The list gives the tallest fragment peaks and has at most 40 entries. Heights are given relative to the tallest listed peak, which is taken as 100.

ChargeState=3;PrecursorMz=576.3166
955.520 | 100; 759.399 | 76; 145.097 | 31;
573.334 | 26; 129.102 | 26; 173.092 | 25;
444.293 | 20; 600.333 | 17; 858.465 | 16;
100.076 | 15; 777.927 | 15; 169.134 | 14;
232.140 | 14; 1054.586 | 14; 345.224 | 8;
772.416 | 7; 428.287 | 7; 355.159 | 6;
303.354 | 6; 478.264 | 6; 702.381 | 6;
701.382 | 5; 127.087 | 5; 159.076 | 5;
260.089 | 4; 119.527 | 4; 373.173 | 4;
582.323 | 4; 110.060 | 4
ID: ATGDSIKVPVGEEVLGR (confidence 0.99)
Chemical formula: C74H127N21O26
Mass error: +1.1 ppm
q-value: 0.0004
Observed mass: 1725.928 Da
Labelled peaks: [(145.097, "a2"), (159.076, "internal TG"), (173.092, "b2"), (232.140, "y2"), (260.089, "internal GDS"), (345.224, "y3"), (373.173, "internal GDSI"), (428.287, "internal SIKV"), (444.293, "y4"), (478.264, "y9^2"), (573.334, "y5"), (702.381, "y6"), (759.399, "y7"), (772.416, "b8"), (777.927, "y15^2"), (858.465, "y8"), (955.520, "y9"), (1054.586, "y10")]

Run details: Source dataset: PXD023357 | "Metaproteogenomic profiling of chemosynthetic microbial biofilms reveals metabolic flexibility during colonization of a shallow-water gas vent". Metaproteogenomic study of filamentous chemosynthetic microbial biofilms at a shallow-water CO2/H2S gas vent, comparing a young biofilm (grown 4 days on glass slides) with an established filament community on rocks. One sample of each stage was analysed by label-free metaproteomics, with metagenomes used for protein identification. Sample details: organism: microbial mat metagenome (Epsilon- and Gammaproteobacteria); material: filamentous microbial biofilm; setting: shallow-water marine gas vent, about 3 m depth; extract: total protein, Laemmli buffer and urea, in-gel trypsin digest; method: label-free nanoLC-MS/MS, C18, Q Exactive HF, data-dependent acquisition. Peptides were produced with trypsin as the protease.